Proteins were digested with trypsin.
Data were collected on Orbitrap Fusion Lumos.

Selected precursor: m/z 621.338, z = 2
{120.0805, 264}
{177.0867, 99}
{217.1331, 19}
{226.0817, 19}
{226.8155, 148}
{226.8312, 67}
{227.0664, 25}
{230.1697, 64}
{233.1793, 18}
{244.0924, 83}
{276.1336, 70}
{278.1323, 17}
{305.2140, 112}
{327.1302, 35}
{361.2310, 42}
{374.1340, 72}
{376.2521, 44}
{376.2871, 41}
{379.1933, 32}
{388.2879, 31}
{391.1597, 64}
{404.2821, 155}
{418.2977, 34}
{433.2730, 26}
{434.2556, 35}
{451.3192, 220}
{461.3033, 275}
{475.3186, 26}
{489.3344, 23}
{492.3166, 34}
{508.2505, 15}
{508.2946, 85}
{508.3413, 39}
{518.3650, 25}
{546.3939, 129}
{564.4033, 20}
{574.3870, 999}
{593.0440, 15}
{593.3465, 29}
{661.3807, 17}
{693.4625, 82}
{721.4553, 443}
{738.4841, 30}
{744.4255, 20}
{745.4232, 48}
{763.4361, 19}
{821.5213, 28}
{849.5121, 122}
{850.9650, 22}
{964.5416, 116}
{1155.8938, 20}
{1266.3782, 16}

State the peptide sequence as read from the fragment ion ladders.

Precursor m/z = 621.338, charge = 2+, neutral mass = 1240.661 Da.

b series, read from the N-terminus, starting from a proton (1.007):
b1 404.2821: +403.2748 = V with the terminal +304.21
b2 461.3033: +57.0212 = G
b3 574.3870: +113.0837 = L/I
b4 721.4553: +147.0683 = F
b5 849.5121: +128.0568 = Q
b6 964.5416: +115.0295 = D
Beyond the last b ion, up to the whole peptide (MH+, less water): 259.12 = a gap that could be C(+57.02) + V, or M + Q

That gives (+304.21)-VGLFQD[259.12]; these steps do not settle the rest. L is written for L/I.

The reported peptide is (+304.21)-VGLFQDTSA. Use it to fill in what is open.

- TSA: calculated 259.117, observed 259.12
The whole peptide comes to 1240.662 Da, against 1240.661 measured.

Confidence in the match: 99%
Peaks accounted for: [(120.0805, "immonium F"), (177.0867, "y2"), (244.0924, "int. QD"), (276.1336, "int. FQ"), (278.1323, "y3"), (305.2140, "tag ion"), (376.2871, "a1"), (391.1597, "int. FQD"), (404.2821, "b1"), (461.3033, "b2"), (546.3939, "a3"), (574.3870, "b3"), (693.4625, "a4"), (721.4553, "b4"), (821.5213, "a5"), (849.5121, "b5"), (964.5416, "b6")]